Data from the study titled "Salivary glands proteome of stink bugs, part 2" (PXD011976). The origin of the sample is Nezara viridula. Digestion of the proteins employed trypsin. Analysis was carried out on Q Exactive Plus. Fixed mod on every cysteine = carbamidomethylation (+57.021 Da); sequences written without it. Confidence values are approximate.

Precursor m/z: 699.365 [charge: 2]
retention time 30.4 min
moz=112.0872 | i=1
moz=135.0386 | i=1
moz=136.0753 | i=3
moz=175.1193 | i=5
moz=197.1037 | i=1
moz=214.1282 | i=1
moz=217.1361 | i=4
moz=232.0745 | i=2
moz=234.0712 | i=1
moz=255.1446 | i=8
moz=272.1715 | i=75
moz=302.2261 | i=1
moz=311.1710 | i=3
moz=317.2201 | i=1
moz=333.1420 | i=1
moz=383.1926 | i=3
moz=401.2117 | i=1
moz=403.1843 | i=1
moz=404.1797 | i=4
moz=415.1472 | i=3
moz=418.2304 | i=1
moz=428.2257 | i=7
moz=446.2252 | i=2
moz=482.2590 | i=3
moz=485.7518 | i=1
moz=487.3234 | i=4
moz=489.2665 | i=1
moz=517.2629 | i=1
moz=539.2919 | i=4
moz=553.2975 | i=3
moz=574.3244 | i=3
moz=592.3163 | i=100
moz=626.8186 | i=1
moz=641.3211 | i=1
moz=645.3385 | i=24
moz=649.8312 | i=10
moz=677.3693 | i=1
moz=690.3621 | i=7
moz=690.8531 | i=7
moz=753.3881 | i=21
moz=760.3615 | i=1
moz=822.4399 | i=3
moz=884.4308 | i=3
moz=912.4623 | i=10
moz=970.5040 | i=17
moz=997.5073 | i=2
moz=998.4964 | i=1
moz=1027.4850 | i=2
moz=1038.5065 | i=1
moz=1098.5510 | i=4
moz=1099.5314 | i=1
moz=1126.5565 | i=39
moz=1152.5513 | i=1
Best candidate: VN[+0.9840]GRPLDMIEPR
Estimated probability: 0.99
Explained intensity: 82%
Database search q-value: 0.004
What each peak is:
moz=112.0872 | i=1 | annotation=immonium R-NH3
moz=135.0386 | i=1 | annotation=n/a
moz=136.0753 | i=3 | annotation=n/a
moz=175.1193 | i=5 | annotation=y1
moz=197.1037 | i=1 | annotation=n/a
moz=214.1282 | i=1 | annotation=internal-GR
moz=217.1361 | i=4 | annotation=n/a
moz=232.0745 | i=2 | annotation=n/a
moz=234.0712 | i=1 | annotation=n/a
moz=255.1446 | i=8 | annotation=y2-NH3
moz=272.1715 | i=75 | annotation=y2
moz=302.2261 | i=1 | annotation=n/a
moz=311.1710 | i=3 | annotation=b6-NH3^2
moz=317.2201 | i=1 | annotation=n/a
moz=333.1420 | i=1 | annotation=n/a
moz=383.1926 | i=3 | annotation=n/a
moz=401.2117 | i=1 | annotation=y3
moz=403.1843 | i=1 | annotation=n/a
moz=404.1797 | i=4 | annotation=n/a
moz=415.1472 | i=3 | annotation=n/a
moz=418.2304 | i=1 | annotation=n/a
moz=428.2257 | i=7 | annotation=b4
moz=446.2252 | i=2 | annotation=n/a
moz=482.2590 | i=3 | annotation=n/a
moz=485.7518 | i=1 | annotation=y8^2
moz=487.3234 | i=4 | annotation=n/a
moz=489.2665 | i=1 | annotation=n/a
moz=517.2629 | i=1 | annotation=n/a
moz=539.2919 | i=4 | annotation=n/a
moz=553.2975 | i=3 | annotation=n/a
moz=574.3244 | i=3 | annotation=n/a
moz=592.3163 | i=100 | annotation=y10^2
moz=626.8186 | i=1 | annotation=n/a
moz=641.3211 | i=1 | annotation=y11-NH3^2
moz=645.3385 | i=24 | annotation=y5
moz=649.8312 | i=10 | annotation=y11^2
moz=677.3693 | i=1 | annotation=n/a
moz=690.3621 | i=7 | annotation=p-H2O^2
moz=690.8531 | i=7 | annotation=p-NH3^2
moz=753.3881 | i=21 | annotation=b7
moz=760.3615 | i=1 | annotation=y6
moz=822.4399 | i=3 | annotation=n/a
moz=884.4308 | i=3 | annotation=b8
moz=912.4623 | i=10 | annotation=n/a
moz=970.5040 | i=17 | annotation=y8
moz=997.5073 | i=2 | annotation=b9
moz=998.4964 | i=1 | annotation=n/a
moz=1027.4850 | i=2 | annotation=n/a
moz=1038.5065 | i=1 | annotation=n/a
moz=1098.5510 | i=4 | annotation=n/a
moz=1099.5314 | i=1 | annotation=n/a
moz=1126.5565 | i=39 | annotation=b10
moz=1152.5513 | i=1 | annotation=n/a